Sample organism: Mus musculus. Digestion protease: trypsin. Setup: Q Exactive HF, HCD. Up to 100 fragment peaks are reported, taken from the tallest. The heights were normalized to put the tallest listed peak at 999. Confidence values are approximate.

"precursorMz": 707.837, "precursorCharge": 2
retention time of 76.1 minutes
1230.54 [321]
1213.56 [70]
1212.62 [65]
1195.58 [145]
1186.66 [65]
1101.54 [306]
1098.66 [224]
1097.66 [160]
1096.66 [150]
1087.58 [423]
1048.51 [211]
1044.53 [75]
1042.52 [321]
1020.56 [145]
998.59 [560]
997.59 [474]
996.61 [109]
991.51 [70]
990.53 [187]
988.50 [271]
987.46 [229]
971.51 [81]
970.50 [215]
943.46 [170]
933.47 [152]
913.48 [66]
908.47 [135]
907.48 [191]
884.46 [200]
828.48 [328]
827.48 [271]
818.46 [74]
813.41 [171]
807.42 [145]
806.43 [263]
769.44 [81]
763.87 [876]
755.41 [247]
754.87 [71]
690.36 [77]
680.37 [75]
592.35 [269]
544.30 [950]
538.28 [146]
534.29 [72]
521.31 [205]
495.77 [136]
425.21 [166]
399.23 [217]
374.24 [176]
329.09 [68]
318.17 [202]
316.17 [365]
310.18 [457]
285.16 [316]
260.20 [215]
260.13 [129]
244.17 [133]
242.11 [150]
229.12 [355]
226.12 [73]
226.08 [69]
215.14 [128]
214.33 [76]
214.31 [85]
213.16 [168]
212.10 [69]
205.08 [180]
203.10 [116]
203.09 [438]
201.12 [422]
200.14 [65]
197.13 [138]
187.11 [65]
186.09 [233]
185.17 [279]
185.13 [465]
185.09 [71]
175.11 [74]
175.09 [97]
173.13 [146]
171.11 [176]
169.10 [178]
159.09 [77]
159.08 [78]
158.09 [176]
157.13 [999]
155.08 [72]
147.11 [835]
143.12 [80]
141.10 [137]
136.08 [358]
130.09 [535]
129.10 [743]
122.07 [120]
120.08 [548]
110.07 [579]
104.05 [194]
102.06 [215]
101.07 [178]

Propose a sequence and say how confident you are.
AIENCEYAFNLK, probability 0.99

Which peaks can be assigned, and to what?
Imm-E = 102.06, Imm-F = 120.08, y(1)-18 = 129.10, y(1)-17 = 130.09, Imm-Y = 136.08, y(1) = 147.11, a(2) = 157.13, b(2) = 185.13, y(2) = 260.20, y(3) = 374.24, y(4) = 521.31, y(5) = 592.35, y(6) = 755.41, y(7) = 884.46, y(8) = 987.46, y(10) = 1230.54

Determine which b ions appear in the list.
b2.

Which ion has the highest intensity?
The peak at m/z 157.13 is a(2): the first 2 residues (AI), charge 1+, minus CO.

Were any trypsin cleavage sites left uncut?
Missed cleavages: none.

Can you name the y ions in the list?
y1, y2, y3, y4, y5, y6, y7, y8 and y10.